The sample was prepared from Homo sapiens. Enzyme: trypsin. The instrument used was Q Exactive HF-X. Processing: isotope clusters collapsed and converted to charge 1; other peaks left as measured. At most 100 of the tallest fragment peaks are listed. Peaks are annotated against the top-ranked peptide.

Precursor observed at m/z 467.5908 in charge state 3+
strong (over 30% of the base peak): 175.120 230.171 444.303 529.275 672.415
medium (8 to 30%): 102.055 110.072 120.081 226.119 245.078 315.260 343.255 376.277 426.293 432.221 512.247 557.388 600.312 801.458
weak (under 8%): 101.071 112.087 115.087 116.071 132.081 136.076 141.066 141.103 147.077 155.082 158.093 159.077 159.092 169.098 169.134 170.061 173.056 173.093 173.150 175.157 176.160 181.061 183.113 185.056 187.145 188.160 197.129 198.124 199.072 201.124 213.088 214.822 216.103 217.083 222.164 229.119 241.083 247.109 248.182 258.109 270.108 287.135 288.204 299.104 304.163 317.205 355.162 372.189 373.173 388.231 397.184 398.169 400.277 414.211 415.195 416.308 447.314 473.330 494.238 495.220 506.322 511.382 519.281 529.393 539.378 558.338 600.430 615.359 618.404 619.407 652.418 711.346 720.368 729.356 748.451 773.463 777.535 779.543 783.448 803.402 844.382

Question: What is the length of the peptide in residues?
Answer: 10 residues.

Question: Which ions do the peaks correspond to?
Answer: 529.275 y4+ | 672.415 b4+ | 444.303 b2+ | 230.171 whole tag | 175.120 y1+ | 343.255 b1+ | 102.055 Imm-E | 801.458 b5+ | 432.221 y3+ | 226.119 internal PQ | 512.247 y4-NH3+ | 557.388 b3+ | 600.312 y5+ | 245.078 internal DE | 426.293 b2-H2O+ | 315.260 a1+ | 773.463 a5+ | 158.093 y1-NH3+ | 304.163 y2+ | 415.195 y3-NH3+ | 416.308 a2+ | 355.162 internal PQE | 529.393 a3+ | 217.083 internal DE-CO | 198.124 internal PQ-CO | 729.356 y6+ | 287.135 y2-NH3+ | 101.071 Imm-Q | 112.087 Imm-R-NH3 | 539.378 b3-H2O+ | 844.382 y7+ | 258.109 internal QE | 711.346 y6-H2O+ | 141.103 internal AP-CO | 229.119 internal ID | 783.448 b5-H2O+ | 414.211 y3-H2O+ | 201.124 internal ID-CO | 169.098 internal AP

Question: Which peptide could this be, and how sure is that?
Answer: {"[+229.1629]-LTIDEAPQER": "99%"}